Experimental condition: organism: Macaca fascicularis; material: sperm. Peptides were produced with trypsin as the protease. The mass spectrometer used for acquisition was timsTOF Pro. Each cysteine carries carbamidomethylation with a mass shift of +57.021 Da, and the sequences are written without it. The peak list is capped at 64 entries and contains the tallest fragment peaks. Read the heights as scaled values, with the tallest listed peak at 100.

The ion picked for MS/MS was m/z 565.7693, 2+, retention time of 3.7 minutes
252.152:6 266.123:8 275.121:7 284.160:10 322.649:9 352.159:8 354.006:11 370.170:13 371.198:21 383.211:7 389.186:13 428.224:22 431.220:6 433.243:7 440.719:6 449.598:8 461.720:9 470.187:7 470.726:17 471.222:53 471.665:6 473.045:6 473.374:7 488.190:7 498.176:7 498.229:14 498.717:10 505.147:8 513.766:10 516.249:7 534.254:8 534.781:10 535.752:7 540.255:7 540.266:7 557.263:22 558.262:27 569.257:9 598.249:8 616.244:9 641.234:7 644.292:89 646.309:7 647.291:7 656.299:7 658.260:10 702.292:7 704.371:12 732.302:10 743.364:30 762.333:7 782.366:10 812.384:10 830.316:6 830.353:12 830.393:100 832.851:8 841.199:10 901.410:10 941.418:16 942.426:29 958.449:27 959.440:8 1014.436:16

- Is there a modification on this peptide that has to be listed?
  No, there is none to report.

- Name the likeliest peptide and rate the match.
  TAQSVSEGSHK - high

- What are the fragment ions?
    322.649 y6++
  370.170 b4-H2O
  371.198 y3
  428.224 y4
  470.726 y9-H2O++
  471.222 y9-NH3++
  557.263 y5
  644.292 y6
  743.364 y7
  812.384 y8-H2O
  830.353 b9-NH3
  830.393 y8
  941.418 y9-NH3
  958.449 y9

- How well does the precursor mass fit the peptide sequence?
  The theoretical m/z is 565.7755, which gives an error of -10.9 ppm.

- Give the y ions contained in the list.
  y3, y4, y5, y6, y7, y8 and y9.

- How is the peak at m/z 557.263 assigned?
  The signal at m/z 557.263 corresponds to y5, namely the last 5 residues (EGSHK), charge 1+.